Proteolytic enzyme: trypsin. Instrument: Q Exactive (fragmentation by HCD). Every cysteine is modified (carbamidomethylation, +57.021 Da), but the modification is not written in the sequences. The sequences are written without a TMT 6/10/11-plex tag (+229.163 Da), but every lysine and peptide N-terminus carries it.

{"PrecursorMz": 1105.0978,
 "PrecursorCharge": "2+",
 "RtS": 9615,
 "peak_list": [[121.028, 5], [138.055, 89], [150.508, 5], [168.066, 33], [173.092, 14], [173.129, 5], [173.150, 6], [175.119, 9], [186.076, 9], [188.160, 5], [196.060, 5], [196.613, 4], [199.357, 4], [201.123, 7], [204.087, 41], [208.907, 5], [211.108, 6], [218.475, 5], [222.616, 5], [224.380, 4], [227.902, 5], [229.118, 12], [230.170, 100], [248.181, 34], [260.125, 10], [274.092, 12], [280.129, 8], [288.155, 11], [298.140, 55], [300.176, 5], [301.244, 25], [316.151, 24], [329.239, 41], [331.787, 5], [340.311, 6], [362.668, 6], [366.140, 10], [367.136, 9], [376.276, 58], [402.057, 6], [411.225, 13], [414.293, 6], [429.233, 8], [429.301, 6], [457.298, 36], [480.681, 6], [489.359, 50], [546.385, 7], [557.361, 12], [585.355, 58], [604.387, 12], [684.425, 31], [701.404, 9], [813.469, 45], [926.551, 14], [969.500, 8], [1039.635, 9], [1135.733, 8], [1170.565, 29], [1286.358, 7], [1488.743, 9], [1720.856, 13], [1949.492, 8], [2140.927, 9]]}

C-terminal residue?
Lysine, symbol K.

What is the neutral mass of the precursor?
The m/z less the proton mass (1.00728), all multiplied by 2, is 2208.181 Da.

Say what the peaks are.
376.276 = y1 +K, 489.359 = y2 +L, 604.387 = y3 +D, 1170.565 = y7, 329.239 = b1 +V, 457.298 = b2 +Q, 585.355 = b3 +Q, 684.425 = b4 +V, 813.469 = b5 +E, 926.551 = b6 +L, 1039.635 = b7 +I, 1720.856 = b12, 701.404 = y4-NH3, 301.244 = a1, 429.301 = a2, 557.361 = a3, 230.170 = intact tag

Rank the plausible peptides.
VQQVELICEYNDLK - 99%